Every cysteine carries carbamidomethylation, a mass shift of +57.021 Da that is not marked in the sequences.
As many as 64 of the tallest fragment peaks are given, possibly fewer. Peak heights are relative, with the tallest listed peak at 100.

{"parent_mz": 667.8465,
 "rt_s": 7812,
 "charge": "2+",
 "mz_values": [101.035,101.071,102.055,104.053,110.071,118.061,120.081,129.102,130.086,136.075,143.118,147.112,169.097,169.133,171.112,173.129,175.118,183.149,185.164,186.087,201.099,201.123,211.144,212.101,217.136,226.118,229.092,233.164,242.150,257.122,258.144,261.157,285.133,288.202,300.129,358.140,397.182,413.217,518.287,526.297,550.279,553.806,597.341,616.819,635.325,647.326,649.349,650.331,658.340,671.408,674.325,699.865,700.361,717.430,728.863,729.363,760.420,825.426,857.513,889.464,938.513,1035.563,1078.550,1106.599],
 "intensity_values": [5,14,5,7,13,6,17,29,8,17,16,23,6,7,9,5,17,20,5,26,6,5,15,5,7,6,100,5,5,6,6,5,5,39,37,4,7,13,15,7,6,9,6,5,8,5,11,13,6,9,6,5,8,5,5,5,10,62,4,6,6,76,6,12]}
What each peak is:
b1	101.035
immonium Q	101.071
immonium E	102.055
immonium M	104.053
immonium H	110.071
y1-H2O	129.102
y1-NH3	130.086
y1	147.112
internal AP	169.097
internal PL-CO	183.149
a2	201.099
internal PL	211.144
b2	229.092
y2-H2O	258.144
b3	300.129
b4	397.182
y7++	413.217
y9++	518.287
y4	526.297
internal PMAHI	550.279
y10++	553.806
y7	825.426
y8	938.513
y9	1035.563
y10	1106.599
Possible sequences:
#1 (+43.01)-GQAPLPMAHIEK (prob. 0.99)
Chemical formula: C58H95N17O17S | Precursor mass error: -2.1 ppm | Source protein: Coiled-coil and C2 domain-containing protein 1B (CC2D1B, Q5T0F9) | Taxon: Homo sapiens | Neutral mass: 1333.678 Da | Order not fixed by the main ion series: P6-A8, H9-E11

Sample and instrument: The material is from Homo sapiens. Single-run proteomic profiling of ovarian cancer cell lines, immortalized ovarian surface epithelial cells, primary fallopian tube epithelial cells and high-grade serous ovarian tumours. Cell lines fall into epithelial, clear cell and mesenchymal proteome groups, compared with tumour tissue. Experimental condition: material: cell line; strain: 59M. Protease for the digest: trypsin. Ions fragmented via HCD.